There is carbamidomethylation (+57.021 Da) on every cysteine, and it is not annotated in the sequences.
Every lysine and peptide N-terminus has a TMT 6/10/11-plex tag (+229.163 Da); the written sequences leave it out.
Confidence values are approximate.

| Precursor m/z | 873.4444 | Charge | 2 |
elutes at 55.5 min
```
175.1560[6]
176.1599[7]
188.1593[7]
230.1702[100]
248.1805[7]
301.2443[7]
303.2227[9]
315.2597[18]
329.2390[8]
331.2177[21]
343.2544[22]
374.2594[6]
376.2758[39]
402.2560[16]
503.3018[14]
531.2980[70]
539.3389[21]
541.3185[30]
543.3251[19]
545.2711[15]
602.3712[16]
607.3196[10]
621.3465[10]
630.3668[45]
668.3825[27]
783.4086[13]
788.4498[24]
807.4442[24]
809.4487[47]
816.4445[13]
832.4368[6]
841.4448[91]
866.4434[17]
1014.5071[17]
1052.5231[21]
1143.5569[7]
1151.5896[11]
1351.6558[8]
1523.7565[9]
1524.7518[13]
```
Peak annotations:
- y1 +K, 376.2758
- y2 +Y, 539.3389
- y3 +E, 668.3825
- y4 +D, 783.4086
- b1 +T, 331.2177
- b2 +A, 402.2560
- b3 +E, 531.2980
- b4 +V, 630.3668
- b5 +W, 816.4445
- y5-CH4SO, 866.4434
- y6-CH4SO, 1052.5231
- y7-CH4SO, 1151.5896
- b7-CH4SO, 1014.5071
- b8-CH4SO, 1143.5569
- a1, 303.2227
- a2, 374.2594
- a3, 503.3018
- a4, 602.3712
- a5, 788.4498
- precursor-CH4SO²⁺, 841.4448
- whole tag, 230.1702
Candidates, best first: {"TAEVWM[Oxidation]DEYK": "confident, 99%"}
PTMs: oxidation on M6 | Formula: C73[13C]8H122N14[15N]2O24S | Theoretical neutral mass: 1744.8748 Da | Order taken from the database: none

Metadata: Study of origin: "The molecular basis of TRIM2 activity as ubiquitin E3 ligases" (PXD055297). Species in the dataset: Homo sapiens and Mus musculus. Recorded for this sample: method: TMT isobaric labelling, high pH reversed-phase fractionation, nanoLC-MS/MS DDA; fraction: fraction 10. Protease for the digest: trypsin. MS2 fragmentation method: HCD.